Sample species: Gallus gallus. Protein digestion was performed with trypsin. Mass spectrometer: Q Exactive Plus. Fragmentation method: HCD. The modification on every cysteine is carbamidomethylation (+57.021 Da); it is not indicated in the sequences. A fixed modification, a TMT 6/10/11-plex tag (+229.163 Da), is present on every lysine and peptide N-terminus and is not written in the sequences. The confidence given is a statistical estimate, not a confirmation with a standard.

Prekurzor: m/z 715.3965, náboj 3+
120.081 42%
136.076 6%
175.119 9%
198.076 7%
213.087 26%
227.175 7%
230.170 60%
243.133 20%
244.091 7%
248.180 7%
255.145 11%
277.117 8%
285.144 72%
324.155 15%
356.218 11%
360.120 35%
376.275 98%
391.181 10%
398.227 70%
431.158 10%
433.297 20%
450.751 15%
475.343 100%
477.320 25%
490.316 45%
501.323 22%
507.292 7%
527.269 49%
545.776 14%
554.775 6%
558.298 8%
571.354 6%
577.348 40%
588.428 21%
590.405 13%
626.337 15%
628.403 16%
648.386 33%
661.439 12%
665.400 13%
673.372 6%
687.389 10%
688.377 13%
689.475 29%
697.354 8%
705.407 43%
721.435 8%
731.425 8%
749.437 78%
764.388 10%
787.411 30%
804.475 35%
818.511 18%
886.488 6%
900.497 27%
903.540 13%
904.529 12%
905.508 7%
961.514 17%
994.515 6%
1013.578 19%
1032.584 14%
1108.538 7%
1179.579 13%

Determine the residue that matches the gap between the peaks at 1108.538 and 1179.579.
Taking the difference yields 71.041, in agreement with alanine (A), residue mass 71.037.

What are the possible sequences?
TGLFTPDM(ox)AFETIVK, probability 99%

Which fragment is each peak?
376.275 is y1, 475.343 is y2, 588.428 is y3, 689.475 is y4, 818.511 is y5, 501.323 is b3, 648.386 is b4, 749.437 is b5, 961.514 is b7, 1108.538 is b8, 1179.579 is b9, 731.425 is b5-H2O, 360.120 is internal PDM(ox), 431.158 is internal PDM(ox)A, 120.081 is imm F, 230.170 is tag ion
Another precursor seems to contribute: AVSEGNLLLLNEALTK [z=3] - 477.320 is y2, 590.405 is y3, 661.439 is y4, 673.372 is b5, 787.411 is b6, 900.497 is b7, 904.529 is y6, 1013.578 is b8